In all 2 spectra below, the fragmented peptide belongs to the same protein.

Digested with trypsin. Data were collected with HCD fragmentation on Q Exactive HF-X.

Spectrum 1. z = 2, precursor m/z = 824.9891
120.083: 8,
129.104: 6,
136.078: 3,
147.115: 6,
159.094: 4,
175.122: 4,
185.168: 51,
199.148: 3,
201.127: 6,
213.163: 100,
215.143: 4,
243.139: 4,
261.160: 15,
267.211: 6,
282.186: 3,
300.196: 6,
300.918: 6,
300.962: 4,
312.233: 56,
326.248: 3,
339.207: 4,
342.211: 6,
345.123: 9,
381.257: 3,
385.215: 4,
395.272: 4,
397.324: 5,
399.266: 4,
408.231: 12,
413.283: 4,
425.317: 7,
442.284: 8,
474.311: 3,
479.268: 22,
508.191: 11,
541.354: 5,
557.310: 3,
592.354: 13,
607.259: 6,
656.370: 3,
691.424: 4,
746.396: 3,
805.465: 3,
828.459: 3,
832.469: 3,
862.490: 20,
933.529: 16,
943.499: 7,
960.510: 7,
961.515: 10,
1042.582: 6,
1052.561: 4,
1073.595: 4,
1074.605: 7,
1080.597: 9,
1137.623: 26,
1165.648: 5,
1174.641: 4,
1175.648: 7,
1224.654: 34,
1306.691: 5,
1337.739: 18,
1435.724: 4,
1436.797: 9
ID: IVVLSGFAGNVLAFNK (0.99)
Peak labels: Imm-F at 120.083, y1-18 at 129.104, y1 at 147.115, a2 at 185.168, int VV at 199.148, int LS at 201.127, b2 at 213.163, y2 at 261.160, int VLS-18 at 282.186, int VLS at 300.196, b3 at 312.233, a4 at 397.324, int VVLS at 399.266, y3 at 408.231, b4 at 425.317, y4 at 479.268, y5 at 592.354, y6 at 691.424, y7 at 805.465, y8 at 862.490, y9 at 933.529, y10 at 1080.597, y11 at 1137.623, y12 at 1224.654, y13 at 1337.739, y14 at 1436.797

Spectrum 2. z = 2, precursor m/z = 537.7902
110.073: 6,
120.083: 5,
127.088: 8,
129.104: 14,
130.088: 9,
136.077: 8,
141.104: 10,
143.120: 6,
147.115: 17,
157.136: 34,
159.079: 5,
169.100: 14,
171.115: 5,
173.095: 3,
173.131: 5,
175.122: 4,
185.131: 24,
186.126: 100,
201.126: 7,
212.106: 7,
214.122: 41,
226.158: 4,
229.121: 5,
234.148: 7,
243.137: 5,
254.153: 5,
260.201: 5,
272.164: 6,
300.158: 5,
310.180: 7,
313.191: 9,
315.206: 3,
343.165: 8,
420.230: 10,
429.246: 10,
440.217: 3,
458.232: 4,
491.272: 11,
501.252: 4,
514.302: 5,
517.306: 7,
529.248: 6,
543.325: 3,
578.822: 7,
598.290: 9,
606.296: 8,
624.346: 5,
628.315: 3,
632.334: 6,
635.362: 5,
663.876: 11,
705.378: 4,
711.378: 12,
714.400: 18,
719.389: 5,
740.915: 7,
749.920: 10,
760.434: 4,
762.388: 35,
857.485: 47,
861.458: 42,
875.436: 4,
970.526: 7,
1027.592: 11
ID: NVVGVDAWSK (0.99)
Peak labels: y1-18 at 129.104, y1-17 at 130.088, y1 at 147.115, a2 at 186.126, b2 at 214.122, y2 at 234.148, b3 at 313.191, int GVDA at 343.165, y3 at 420.230, y4 at 491.272, y5 at 606.296, y7 at 762.388, y8 at 861.458
Probable co-eluting peptide: IATGLEGLPKDEQIK [z=3] - b2 at 185.131, y2 at 260.201, y4 at 517.306, y5 at 632.334, y6 at 760.434, y7 at 857.485, y9 at 1027.592

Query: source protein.
ABC transporter substrate-binding protein (BTBSAS_10010, A0A1D2KS97, Brochothrix thermosphacta).

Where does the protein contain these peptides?
IVVLSGFAGNVLAFNK (57-72), NVVGVDAWSK (73-82).

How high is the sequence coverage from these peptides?
The protein has 307 residues and they cover 26 of them (8%).